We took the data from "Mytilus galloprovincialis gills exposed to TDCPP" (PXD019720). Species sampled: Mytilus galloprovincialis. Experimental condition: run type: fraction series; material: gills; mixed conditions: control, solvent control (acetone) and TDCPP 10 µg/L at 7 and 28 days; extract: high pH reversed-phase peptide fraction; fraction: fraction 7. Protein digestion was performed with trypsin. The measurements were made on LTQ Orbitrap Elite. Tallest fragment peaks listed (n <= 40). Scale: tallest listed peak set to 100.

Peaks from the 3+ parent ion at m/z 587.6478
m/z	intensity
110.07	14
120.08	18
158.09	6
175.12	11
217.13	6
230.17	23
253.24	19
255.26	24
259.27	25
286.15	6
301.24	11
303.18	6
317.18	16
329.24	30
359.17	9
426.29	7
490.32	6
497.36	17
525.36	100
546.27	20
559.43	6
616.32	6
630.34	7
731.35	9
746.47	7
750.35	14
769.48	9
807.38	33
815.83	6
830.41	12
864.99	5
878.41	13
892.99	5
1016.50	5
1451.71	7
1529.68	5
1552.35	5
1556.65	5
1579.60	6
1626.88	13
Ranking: {"(tmt)-VPVPFNAGGFGGEQR": "99%"}
Modifications: a TMT 6/10/11-plex tag on the N-terminus | Calculated monoisotopic mass: 1759.9209 Da | Error: +0.4 ppm | Backbone bonds with an ion: 10 of 14 | Protein: Uncharacterized protein (MGAL_10B009064, A0A8B6CV55) | Residues: 6-20 | Taxon: Mytilus galloprovincialis | Precursor neutral mass: 1759.922 Da
Matched peaks: y(1) at 175.12, y(2) at 303.18, y(5) at 546.27, y(7) at 750.35, y(8) at 807.38, y(9) at 878.41, b(1) at 329.24, b(2) at 426.29, b(3) at 525.36, b(5) at 769.48, y(1)-NH3 at 158.09, y(2)-NH3 at 286.15, a(1) at 301.24, a(3) at 497.36, internal-PFN at 359.17, immonium F at 120.08, cleaved tag at 230.17